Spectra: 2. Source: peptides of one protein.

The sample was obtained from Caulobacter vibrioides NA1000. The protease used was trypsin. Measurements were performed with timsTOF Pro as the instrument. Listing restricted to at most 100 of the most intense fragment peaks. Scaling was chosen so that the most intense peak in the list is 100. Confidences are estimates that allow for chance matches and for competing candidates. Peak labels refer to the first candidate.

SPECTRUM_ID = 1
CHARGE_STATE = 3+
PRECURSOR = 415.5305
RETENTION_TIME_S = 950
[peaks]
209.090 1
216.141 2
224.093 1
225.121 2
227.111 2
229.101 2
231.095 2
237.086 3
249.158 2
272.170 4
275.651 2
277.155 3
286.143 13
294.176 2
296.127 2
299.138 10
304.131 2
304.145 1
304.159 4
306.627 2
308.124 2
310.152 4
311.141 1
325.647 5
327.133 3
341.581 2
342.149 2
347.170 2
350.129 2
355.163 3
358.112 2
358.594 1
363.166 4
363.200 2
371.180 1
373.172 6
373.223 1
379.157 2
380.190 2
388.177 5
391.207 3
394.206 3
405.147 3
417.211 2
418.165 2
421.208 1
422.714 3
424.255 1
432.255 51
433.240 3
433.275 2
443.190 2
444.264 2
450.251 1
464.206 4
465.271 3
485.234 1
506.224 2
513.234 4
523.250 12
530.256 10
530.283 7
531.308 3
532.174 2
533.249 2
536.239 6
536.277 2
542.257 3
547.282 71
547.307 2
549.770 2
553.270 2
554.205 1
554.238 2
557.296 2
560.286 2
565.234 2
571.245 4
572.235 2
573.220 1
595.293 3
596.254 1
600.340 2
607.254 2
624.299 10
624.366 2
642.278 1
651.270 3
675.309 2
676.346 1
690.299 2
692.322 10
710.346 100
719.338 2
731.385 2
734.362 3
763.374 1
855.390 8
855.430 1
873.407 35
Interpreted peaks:
304.159 y2
432.255 y3
547.282 y4
710.346 y5
873.407 y6
530.256 y4-NH3
855.390 y6-H2O
485.234 y7-NH3^2
231.095 a2
249.158 internal LY-CO
277.155 internal LY
299.138 internal YY-CO
327.133 internal YY
355.163 internal DKE-H2O
373.172 internal DKE
Match: EELYYDKER, secure, 98%

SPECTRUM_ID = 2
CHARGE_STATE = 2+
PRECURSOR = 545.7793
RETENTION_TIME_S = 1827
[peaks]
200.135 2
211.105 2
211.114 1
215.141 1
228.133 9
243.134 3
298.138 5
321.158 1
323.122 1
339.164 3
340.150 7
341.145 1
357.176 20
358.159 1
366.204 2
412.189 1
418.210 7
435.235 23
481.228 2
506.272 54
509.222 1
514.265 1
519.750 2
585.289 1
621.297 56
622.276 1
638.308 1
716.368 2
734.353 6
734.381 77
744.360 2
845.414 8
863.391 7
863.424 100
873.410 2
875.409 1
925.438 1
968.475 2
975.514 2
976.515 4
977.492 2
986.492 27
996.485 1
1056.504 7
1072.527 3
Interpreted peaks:
435.235 y3
506.272 y4
621.297 y5
734.381 y6
863.424 y7
976.515 y8
228.133 b2
357.176 b3
585.289 b5
321.158 y2-NH3
418.210 y3-NH3
716.368 y6-H2O
845.414 y7-H2O
211.105 b2-NH3
339.164 b3-H2O
340.150 b3-NH3
638.308 b6-H2O
243.134 internal LE
358.159 internal ELD
Match: NLELDAPYR, secure, 99%

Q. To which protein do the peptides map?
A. NADH-quinone oxidoreductase subunit I (nuoI, Q9A6Y4).

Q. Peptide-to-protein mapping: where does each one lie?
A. EELYYDKER (132-140), NLELDAPYR (155-163).

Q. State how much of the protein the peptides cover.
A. Residues covered: 18; residues in the protein: 163; coverage: 11%.